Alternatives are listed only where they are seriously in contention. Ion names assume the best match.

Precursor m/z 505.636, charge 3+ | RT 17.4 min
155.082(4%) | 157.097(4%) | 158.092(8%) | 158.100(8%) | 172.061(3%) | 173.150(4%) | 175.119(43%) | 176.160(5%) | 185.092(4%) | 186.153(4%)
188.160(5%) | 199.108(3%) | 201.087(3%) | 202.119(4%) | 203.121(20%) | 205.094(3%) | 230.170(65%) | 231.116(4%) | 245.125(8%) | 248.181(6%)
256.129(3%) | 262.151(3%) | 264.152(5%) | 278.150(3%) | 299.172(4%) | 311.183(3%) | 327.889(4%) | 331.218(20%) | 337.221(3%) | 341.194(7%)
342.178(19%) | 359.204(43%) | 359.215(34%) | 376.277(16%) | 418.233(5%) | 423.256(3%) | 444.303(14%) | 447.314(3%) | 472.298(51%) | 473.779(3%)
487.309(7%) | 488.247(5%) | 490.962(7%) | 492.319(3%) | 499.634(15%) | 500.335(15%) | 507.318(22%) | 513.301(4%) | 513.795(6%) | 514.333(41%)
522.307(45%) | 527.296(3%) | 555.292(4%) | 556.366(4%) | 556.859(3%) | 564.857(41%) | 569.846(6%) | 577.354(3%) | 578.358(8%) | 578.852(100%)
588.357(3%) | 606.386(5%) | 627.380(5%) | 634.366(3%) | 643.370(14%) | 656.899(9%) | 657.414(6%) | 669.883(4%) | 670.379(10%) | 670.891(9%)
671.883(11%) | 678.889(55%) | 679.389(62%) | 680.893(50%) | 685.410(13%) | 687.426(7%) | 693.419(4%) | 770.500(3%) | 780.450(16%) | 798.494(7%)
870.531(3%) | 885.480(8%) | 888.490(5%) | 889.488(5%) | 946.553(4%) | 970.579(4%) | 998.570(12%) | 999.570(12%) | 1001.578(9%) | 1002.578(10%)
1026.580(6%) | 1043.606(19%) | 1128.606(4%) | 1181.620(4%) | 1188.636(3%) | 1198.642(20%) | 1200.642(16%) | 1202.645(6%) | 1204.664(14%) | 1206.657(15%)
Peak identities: 175.119: y1 +R, 262.151: y2 +S, 359.204: y3 +P, 488.247: y4 +E, 423.256: y5++ +K[+229.1629], 946.553: y6 +T, 473.779: y6++, 1043.606: y7 +P, 522.307: y7++, 359.215: b1 +[+229.1629]-E, 472.298: b2 +L, 514.333: b5++ +PTK[+229.1629], 578.852: b6++ +E, 627.380: b7++ +P, 670.891: b8++ +S, 158.092: y1-NH3, 245.125: y2-NH3, 341.194: y3-H2O, 342.178: y3-NH3, 1026.580: y7-NH3, 513.301: y7-H2O++, 513.795: y7-NH3++, 569.846: b6-H2O++, 331.218: a1, 444.303: a2, 499.634: precursor-H2O+++, 157.097: int PS-CO, 185.092: int PS, 199.108: int PT, 487.309: int K[+229.1629]E, 556.366: int PTK[+229.1629], 588.357: int TK[+229.1629]E, 685.410: int PTK[+229.1629]E, 230.170: cleaved tag
Best candidate: [+229.1629]-ELPTK[+229.1629]EPSR (99%)
Matched intensity: 49% | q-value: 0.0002 | Measured neutral mass: 1513.886 Da

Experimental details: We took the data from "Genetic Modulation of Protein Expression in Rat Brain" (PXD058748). Taxon: Rattus norvegicus. The digest was prepared with trypsin. Acquisition details: instrument Orbitrap Fusion, fragmentation HCD.